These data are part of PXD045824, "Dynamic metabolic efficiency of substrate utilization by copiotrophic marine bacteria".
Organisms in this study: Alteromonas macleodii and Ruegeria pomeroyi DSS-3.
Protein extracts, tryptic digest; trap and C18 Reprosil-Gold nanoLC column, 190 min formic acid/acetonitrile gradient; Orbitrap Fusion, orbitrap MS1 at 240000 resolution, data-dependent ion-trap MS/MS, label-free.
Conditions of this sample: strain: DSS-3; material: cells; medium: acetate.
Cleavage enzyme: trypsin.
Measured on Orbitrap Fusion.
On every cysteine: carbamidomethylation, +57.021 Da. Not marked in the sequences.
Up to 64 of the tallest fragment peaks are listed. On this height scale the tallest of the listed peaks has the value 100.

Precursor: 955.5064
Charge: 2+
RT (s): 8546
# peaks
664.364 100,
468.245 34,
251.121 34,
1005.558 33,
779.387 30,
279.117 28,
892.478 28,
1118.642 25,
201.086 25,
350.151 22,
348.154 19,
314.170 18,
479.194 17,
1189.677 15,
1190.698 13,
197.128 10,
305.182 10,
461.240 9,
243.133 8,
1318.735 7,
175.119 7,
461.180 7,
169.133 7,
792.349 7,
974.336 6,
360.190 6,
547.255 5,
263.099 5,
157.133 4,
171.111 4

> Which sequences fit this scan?
MFAELEAILLDPVYSAK
Assignment confidence: confident
Competing matches: none in contention

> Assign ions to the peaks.
int PV-CO: 169.133
int PV: 197.128
int AE: 201.086
int EL: 243.133
a(2)+: 251.121
b(2)+: 279.117
y(3)+: 305.182
int AEL: 314.170
int FAE: 348.154
b(3)+: 350.151
int PVY: 360.190
b(4)-H2O+: 461.180
int FAEL: 461.240
y(4)+: 468.245
b(4)+: 479.194
y(6)+: 664.364
y(7)+: 779.387
b(7)+: 792.349
y(8)+: 892.478
y(9)+: 1005.558
y(10)+: 1118.642
y(11)+: 1189.677
y(12)+: 1318.735

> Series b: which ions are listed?
b2, b3, b4 and b7.

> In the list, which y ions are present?
y3, y4, y6, y7, y8, y9, y10, y11 and y12.